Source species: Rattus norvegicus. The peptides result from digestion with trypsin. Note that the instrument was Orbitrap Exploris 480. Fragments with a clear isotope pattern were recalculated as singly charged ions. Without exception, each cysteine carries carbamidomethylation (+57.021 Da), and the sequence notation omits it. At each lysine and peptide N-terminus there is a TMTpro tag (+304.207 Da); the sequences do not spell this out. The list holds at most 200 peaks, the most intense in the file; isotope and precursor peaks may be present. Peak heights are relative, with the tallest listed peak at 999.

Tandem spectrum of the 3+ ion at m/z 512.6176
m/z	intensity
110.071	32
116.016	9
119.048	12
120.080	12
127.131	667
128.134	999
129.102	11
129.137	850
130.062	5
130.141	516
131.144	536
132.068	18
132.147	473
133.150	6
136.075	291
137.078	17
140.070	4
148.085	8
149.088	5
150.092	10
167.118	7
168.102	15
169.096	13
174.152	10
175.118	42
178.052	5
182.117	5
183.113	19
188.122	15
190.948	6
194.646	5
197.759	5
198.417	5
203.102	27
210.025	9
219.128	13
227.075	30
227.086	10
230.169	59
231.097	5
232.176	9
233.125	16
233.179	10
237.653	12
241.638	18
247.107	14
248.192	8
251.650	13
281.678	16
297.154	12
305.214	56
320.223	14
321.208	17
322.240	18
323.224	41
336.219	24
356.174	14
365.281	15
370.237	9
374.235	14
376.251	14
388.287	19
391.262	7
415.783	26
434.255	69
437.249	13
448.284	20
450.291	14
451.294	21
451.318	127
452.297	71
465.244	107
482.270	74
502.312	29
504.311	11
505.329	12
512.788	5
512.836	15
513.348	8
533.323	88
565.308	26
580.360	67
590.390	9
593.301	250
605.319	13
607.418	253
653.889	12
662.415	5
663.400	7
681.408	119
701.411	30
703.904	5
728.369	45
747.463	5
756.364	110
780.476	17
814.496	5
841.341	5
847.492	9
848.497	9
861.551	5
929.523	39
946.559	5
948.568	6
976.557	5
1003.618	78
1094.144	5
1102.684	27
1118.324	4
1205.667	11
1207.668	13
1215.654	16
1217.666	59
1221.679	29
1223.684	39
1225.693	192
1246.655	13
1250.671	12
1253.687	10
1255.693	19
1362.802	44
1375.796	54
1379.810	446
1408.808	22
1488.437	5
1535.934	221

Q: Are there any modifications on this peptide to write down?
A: Modifications to report: none.

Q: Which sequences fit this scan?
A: {"CQYVTEK": "secure, 99%"}

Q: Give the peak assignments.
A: reporter at 127.131, reporter at 128.134, reporter at 129.137, reporter at 130.141, reporter at 131.144, reporter at 132.147, reporter at 133.150, imm. Y at 136.075, imm. Y isotope at 137.078, y(2)-H2O^2 at 281.678, tag ion at 305.214, a(1) at 437.249, y(1) at 451.318, b(1) at 465.244, a(2) at 565.308, y(2) at 580.360, b(2) at 593.301, y(3)-H2O at 663.400, y(3) at 681.408, a(3) at 728.369, b(3) at 756.364, y(4) at 780.476

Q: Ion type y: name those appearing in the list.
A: y1, y2, y3 and y4.

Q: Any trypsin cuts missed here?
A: It has none.

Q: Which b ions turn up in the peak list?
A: b1, b2 and b3.

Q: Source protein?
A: Fructose-bisphosphate aldolase A (Aldoa, P05065), residues 202 to 208; it is shared, with other genes numbering 1.